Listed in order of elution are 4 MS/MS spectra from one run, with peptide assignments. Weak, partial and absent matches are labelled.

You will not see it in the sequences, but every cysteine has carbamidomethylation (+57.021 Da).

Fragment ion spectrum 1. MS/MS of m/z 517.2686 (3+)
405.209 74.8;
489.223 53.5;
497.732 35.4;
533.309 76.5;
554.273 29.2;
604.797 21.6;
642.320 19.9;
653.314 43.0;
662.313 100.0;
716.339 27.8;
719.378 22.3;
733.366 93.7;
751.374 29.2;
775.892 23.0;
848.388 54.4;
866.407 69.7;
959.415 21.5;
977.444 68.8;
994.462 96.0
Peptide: LIDTLQDW[+31.9898]KTER
Est. probability: 0.90
Calculated mass: 1548.7784 Da | Bonds covered: 8 of 11 | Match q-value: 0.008 | Residues whose order the peaks leave open: T10-R12
Peak labels: 405.209 is y3+, 489.223 is y7-NH3++, 497.732 is y7++, 533.309 is y4+, 554.273 is y8++, 604.797 is y9++, 653.314 is y10-H2O++, 662.313 is y10++, 733.366 is y5-H2O+, 751.374 is y5+, 848.388 is y6-H2O+, 866.407 is y6+, 977.444 is y7-NH3+, 994.462 is y7+

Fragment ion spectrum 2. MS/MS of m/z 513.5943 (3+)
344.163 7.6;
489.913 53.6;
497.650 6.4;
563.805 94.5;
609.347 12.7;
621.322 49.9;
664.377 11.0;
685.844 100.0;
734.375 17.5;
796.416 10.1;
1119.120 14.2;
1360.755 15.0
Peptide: APEN[+0.9840]FRVDYAISR
Est. probability: 0.90
Calculated mass: 1537.7525 Da | Bonds covered: 5 of 12 | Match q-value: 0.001 | Residues whose order the peaks leave open: F5-D8, Y9-R13
Peak labels: 489.913 is y12+++, 563.805 is y9++, 609.347 is y5+, 621.322 is y10++, 685.844 is y11++, 734.375 is y12++

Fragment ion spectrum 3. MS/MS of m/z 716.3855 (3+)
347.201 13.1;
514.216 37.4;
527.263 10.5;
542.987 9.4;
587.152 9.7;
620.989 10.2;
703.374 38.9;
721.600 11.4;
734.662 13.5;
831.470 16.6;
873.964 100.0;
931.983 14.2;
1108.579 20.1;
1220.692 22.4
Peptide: TALNPDKWLEFKLQDTAR via the M+1 peak
Est. probability: 0.60
Alternative assignments: something else 0.40
Peak labels: 347.201 is y3+, 527.263 is int PDKW, 620.989 is y15+++, 703.374 is y6+, 831.470 is y7+, 873.964 is y14++

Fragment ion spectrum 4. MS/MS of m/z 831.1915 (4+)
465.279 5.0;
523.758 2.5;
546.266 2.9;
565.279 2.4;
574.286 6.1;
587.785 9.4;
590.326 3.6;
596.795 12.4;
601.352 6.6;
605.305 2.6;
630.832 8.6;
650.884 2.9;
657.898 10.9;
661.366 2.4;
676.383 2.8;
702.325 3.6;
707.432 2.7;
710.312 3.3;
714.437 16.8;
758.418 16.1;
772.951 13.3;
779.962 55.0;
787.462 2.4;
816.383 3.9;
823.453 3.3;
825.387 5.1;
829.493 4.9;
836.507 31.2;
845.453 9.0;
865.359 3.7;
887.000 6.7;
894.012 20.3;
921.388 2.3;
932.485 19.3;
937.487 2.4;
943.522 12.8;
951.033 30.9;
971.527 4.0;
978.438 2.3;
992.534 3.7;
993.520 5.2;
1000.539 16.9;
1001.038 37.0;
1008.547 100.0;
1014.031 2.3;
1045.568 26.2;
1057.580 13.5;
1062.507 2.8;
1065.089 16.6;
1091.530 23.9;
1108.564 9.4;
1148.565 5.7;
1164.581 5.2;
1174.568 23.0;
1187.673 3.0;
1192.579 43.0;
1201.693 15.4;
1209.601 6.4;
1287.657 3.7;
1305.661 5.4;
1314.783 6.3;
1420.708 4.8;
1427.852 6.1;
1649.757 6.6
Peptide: none found

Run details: The analysed material came from Arabidopsis thaliana. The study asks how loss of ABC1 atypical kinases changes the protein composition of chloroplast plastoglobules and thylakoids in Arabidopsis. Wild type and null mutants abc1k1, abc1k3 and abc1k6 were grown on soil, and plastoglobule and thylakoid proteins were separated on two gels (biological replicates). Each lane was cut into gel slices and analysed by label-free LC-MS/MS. Sample conditions: strain: Col-0; time: 2.5 weeks growth; medium: soil, 16 hour photoperiod. Proteolysis: trypsin. Instrument: Q Exactive.